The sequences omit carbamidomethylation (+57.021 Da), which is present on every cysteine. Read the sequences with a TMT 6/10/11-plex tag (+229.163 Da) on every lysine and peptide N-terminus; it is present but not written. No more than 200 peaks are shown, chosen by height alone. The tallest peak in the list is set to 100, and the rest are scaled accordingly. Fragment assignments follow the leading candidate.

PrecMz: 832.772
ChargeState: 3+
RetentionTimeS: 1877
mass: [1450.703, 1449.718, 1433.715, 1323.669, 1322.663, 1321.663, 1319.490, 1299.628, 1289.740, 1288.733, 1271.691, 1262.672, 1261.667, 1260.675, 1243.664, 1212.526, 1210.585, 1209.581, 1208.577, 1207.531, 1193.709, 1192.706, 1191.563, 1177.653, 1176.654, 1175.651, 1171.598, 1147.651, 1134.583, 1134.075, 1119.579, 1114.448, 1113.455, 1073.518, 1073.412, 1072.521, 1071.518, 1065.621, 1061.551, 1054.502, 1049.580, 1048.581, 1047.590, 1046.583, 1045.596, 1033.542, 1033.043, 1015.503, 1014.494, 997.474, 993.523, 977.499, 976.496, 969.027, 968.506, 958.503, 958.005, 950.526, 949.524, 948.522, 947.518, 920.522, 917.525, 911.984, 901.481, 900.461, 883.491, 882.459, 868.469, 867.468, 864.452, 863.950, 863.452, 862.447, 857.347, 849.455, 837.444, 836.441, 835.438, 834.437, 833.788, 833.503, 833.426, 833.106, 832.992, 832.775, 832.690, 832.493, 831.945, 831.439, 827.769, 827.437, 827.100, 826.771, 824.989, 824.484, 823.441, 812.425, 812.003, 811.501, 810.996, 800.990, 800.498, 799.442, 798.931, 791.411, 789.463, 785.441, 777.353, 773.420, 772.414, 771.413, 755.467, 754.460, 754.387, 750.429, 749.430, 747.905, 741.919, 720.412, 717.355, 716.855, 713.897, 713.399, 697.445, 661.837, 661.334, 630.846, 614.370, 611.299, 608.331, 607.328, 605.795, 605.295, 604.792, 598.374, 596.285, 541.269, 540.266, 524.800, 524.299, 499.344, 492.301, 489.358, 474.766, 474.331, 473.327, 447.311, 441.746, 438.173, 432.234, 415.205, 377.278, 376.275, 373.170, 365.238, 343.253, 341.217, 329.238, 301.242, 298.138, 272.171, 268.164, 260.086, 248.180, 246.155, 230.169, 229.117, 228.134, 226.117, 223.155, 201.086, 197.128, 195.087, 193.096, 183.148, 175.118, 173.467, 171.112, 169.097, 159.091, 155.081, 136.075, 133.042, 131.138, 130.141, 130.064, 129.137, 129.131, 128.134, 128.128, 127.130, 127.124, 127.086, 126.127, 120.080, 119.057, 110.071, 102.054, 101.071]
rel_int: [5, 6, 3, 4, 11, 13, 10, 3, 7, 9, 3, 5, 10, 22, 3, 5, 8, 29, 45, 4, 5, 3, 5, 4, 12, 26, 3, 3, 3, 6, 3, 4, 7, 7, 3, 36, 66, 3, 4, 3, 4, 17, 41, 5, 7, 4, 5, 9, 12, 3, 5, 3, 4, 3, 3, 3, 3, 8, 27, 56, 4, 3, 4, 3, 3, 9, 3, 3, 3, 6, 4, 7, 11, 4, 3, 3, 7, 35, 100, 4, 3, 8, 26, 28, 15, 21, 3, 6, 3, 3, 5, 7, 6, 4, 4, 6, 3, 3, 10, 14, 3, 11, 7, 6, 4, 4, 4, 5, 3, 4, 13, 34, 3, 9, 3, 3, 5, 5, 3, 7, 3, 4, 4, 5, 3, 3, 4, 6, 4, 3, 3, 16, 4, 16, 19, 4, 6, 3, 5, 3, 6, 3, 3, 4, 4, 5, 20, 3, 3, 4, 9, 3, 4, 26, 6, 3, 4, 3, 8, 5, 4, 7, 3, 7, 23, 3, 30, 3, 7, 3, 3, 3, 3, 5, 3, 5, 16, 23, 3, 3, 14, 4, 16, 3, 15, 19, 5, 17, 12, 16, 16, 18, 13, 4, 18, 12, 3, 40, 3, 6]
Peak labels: 835.44 is b5, 1071.52 is y9, 948.52 is b6, 1208.58 is y10, 1047.59 is b7, 110.07 is Imm-H, 1072.52 is y9 isotope, 836.44 is b5 isotope, 771.41 is y6, 230.17 is intact tag, 1209.58 is y10 isotope, 833.11 is parent+++ isotope, 949.52 is b6 isotope, 1175.65 is b8, 832.78 is parent+++, 130.14 is tag reporter, 604.79 is y10++, 127.13 is tag reporter, 126.13 is tag reporter, 129.14 is tag reporter, 607.33 is b3, 136.08 is Imm-Y, 128.13 is tag reporter, 605.30 is y10++ isotope, 128.13 is tag reporter, 175.12 is y1, 131.14 is tag reporter, 159.09 is Imm-W, 127.12 is tag reporter, 1321.66 is y11, 772.41 is y6 isotope, 1014.49 is y8, 129.13 is tag reporter, 1176.65 is b8 isotope, 1322.66 is y11 isotope, 863.45 is b13++, 900.46 is y7, 1015.50 is y8 isotope, 1288.73 is b9, 432.23 is y3, 950.53 is b6 2nd isotope, 1210.59 is y10 2nd isotope, 329.24 is b1, 720.41 is b4, 837.44 is b5 2nd isotope, 228.13 is int(VQ), 827.44 is parent-H2O+++ 2nd isotope, 1289.74 is b9 isotope, 863.95 is b13++ isotope, 1073.52 is y9 2nd isotope, 101.07 is Imm-Q, 827.10 is parent-H2O+++ isotope, 596.29 is y10-NH3++, 1449.72 is y12, 713.40 is b10++, 301.24 is a1, 827.77 is parent-H2O+++ 3rd isotope, 1033.04 is b16++, 195.09 is int(HG), 1177.65 is b8 2nd isotope, 1033.54 is b16++ isotope, 864.45 is b13++ 2nd isotope, 661.33 is y11++, 713.90 is b10++ isotope, 605.80 is y10++ 2nd isotope, 773.42 is y6 2nd isotope, 1323.67 is y11 2nd isotope, 826.77 is parent-H2O+++, 716.86 is y12-NH3++, 798.93 is b12++, 438.17 is int(HGNE), 608.33 is b3 isotope, 246.16 is y2, 229.12 is int(DL), 911.98 is b14++, 920.52 is a6, 717.36 is y12-NH3++ isotope, 1147.65 is a8, 415.21 is y3-NH3, 102.05 is Imm-E, 661.84 is y11++ isotope, 1054.50 is y9-NH3, 492.30 is b2, 341.22 is int(IVQ), 997.47 is y8-NH3, 754.39 is y6-NH3
Candidate sequences:
- VYDLDIVQLHGNEPLEWAR (0.99)
PTMs: only the fixed ones
Formula: C111[13C]4H175N28[15N]O33
Calculated monoisotopic mass: 2495.3012 Da
Matched intensity: 65%
Cleavages seen: 17 of 18
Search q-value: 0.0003
Order not shown by the fragments: L15-E16

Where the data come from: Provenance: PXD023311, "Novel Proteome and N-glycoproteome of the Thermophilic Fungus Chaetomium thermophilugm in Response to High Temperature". In terms of species, the sample is from Thermochaetoides thermophila. Experimental condition: strain: CGMCC 3.17990; material: mycelium; medium: CCM medium; time: 3 days growth; temperature: 30, 50 and 55 °C mixed in one TMT set; fraction: 8. Proteolysis was carried out with trypsin. Fragmentation by HCD; spectra measured on Q Exactive Plus.